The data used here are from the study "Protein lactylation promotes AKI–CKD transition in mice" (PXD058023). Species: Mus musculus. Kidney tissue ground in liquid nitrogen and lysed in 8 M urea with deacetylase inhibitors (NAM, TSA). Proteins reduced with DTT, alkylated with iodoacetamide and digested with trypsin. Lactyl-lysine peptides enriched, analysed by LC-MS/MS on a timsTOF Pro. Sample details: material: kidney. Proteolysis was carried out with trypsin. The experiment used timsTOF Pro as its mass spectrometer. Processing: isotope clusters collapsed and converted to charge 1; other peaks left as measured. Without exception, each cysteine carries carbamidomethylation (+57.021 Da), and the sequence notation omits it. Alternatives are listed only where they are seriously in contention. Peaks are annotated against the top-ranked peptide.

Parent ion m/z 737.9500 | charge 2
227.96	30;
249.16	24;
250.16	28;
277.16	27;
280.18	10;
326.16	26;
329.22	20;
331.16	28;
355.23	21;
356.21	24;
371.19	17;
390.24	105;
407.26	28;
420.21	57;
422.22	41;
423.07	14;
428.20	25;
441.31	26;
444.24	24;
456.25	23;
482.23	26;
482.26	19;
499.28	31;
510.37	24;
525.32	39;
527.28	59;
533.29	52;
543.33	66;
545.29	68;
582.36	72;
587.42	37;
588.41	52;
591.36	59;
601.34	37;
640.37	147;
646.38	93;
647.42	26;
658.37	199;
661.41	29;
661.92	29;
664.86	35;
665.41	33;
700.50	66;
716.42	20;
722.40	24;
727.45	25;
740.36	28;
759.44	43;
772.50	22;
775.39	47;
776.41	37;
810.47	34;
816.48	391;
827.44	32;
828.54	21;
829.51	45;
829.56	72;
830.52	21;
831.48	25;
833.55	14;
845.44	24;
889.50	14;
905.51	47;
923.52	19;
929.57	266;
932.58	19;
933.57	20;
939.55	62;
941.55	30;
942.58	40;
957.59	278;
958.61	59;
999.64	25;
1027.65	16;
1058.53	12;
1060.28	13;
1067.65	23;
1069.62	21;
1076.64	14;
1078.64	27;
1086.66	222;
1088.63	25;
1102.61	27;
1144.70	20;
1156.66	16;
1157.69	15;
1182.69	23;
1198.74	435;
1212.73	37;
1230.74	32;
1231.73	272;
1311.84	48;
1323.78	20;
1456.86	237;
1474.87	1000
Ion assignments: a2 249.16; b2 277.16; internal LLQ 355.23; internal LQE 371.19; b3 390.24; y3-H2O 441.31; y8²⁺ 543.33; y4 587.42; y9-NH3²⁺ 591.36; y10-H2O²⁺ 647.42; y5 700.50; b6 775.39; y6 828.54; y7 957.59; y8-H2O 1067.65; y9 1198.74; y10 1311.84
Proposed sequence: YLLQEQLKIIK[hydroxyisobutyryl]
Probability correct: 65%
Competing matches: YLLQEQLK[hydroxyisobutyryl]IIK, 25%
Precursor neutral mass: 1473.885 Da